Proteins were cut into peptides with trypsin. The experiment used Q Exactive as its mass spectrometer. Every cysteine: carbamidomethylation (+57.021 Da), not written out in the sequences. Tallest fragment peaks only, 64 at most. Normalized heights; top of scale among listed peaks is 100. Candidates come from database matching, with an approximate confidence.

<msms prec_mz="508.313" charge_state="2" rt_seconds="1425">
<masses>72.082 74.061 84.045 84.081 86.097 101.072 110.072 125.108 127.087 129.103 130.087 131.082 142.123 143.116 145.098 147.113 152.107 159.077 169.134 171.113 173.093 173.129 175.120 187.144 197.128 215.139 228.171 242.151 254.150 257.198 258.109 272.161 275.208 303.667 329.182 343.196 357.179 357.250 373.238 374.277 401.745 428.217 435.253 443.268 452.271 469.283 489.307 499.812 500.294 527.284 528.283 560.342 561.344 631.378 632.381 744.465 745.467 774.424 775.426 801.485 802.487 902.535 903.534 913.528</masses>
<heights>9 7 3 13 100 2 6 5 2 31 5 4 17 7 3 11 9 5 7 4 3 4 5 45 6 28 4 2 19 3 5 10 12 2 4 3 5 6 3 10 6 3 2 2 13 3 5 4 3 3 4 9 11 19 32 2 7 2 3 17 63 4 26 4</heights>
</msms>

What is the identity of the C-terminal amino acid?
Lysine [K].

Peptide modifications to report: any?
Negative.

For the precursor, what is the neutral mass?
A neutral mass of 1014.611 Da follows from (m/z − 1.00728) × 2.

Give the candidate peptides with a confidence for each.
LTGLAADVKK
Conf.: 99%

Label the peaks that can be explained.
ion	m/z
Imm-V	72.082
Imm-T	74.061
Imm-K-NH3	84.081
Imm-L/I	86.097
y1-H2O	129.103
y1-NH3	130.087
TG-CO internal	131.082
y1	147.113
TG internal	159.077
GL internal	171.113
a2	187.144
b2-H2O	197.128
b2	215.139
VK internal	228.171
GLA internal	242.151
b3-H2O	254.150
y2-H2O	257.198
AAD internal	258.109
b3	272.161
y2	275.208
DVK internal	343.196
AADV internal	357.179
y3-NH3	357.250
y3	374.277
y4	489.307
y5	560.342
y6	631.378
y7	744.465
y8	801.485
y9	902.535

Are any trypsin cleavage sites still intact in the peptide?
1 left uncut: after K9.